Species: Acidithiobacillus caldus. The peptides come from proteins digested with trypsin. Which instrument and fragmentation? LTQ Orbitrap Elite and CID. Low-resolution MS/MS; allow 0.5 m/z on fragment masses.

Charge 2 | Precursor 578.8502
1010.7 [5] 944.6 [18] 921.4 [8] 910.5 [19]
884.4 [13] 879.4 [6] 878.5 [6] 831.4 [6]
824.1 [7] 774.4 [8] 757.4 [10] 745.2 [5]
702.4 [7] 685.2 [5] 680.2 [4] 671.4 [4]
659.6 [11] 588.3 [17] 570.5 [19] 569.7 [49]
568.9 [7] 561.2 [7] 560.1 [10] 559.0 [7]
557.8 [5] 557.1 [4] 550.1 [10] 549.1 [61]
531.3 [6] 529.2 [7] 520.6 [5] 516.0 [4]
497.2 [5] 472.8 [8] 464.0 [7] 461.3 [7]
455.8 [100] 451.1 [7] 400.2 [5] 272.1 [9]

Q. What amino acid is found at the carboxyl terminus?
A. K, that is, lysine.

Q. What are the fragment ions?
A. 472.8 is y9^2+; 529.2 is y10^2+; 569.7 is p-H2O^2+; 702.4 is y7; 831.4 is y8; 944.6 is y9; 1010.7 is b10

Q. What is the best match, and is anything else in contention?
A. VILESQGLAVK
Estimated probability: 90%

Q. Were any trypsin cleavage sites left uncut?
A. Missed cleavages: none.

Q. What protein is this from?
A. Fimbrial protein (BAE30_09295, A0A1E7YUJ3), residues 172 to 182.